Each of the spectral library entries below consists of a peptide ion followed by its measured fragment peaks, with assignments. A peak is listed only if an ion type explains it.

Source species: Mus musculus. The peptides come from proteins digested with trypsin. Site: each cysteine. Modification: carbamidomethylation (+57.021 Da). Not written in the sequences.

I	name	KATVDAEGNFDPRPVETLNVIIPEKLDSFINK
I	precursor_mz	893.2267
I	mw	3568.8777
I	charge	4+
Product m/z	I(rel) [%]	ion
120.08	21	imm(F)
129.10	54	y1-H2O
130.09	6	y1-NH3
147.11	17	y1
200.14	6	b2
227.10	9	internal-PE
228.13	7	internal-LN
244.13	8	y2-NH3
261.16	23	y2
355.20	9	internal-PEK
515.28	10	b5
595.82	48	y10 2+
608.34	12	y5
652.37	11	y11 2+
715.36	8	b7
723.36	8	y6
808.13	34	y21 3+
808.46	68	y21 3+ isotope
836.46	12	y7
905.45	8	b17-H2O 2+
914.45	15	b17 2+
964.55	10	y8
970.99	13	b18 2+
971.49	20	b18 2+ isotope
1028.01	37	b19 2+
1028.51	57	b19 2+ isotope
1077.54	28	b20 2+
1078.04	48	b20 2+ isotope
1131.50	8	b11-NH3
1134.09	15	b21 2+
1134.58	29	b21 2+ isotope
1148.52	87	b11
1190.64	100	y10
1303.72	19	y11
//
Certainty: 99%

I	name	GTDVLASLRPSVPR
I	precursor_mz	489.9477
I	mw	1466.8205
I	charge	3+
Product m/z	I(rel) [%]	ion
131.08	15	a2
141.07	16	b2-H2O
157.13	4	internal-LA-CO
158.09	2	y1-NH3
159.08	11	b2
173.13	2	internal-SL-CO
175.12	11	y1
185.13	2	internal-LA
187.11	10	internal-SV
201.12	4	internal-SL
215.10	4	internal-DV
217.08	3	internal-TD
255.15	9	y2-NH3
256.09	21	b3-H2O
274.10	14	b3
345.17	7	a4
356.22	2	y6 2+
373.17	4	b4
412.76	2	y7 2+
428.26	3	internal-ASLR
456.27	16	y8 2+
482.79	2	y9-H2O 2+
483.94	3	prec-H2O 3+
491.79	60	y9 2+
548.33	100	y10 2+
555.32	17	y5
597.87	39	y11 2+
646.37	3	y12-H2O 2+
655.38	75	y12 2+
894.51	5	y8-NH3
965.55	4	y9-NH3
//
Certainty: 99%

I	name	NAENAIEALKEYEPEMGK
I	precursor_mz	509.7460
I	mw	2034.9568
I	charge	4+
Product m/z	I(rel) [%]	ion
102.06	35	imm(E)
129.10	100	y1-H2O
130.09	19	y1-NH3
136.08	50	imm(Y)
147.11	32	y1
158.09	19	a2
186.09	27	b2
186.12	9	y2-H2O
187.11	21	y2-NH3
201.09	15	internal-AE
204.13	38	y2
227.10	20	internal-EP
242.19	11	internal-LK
281.14	35	y5 2+
315.13	24	b3
335.17	39	y3
429.17	16	b4
464.22	11	y4
483.18	26	b5-NH3
500.21	77	b5
555.76	17	y9 2+
561.27	84	y5
647.82	13	y11 2+
712.34	24	y12 2+
853.38	19	y7
982.42	28	y8
1110.51	12	y9
//
Certainty: 99%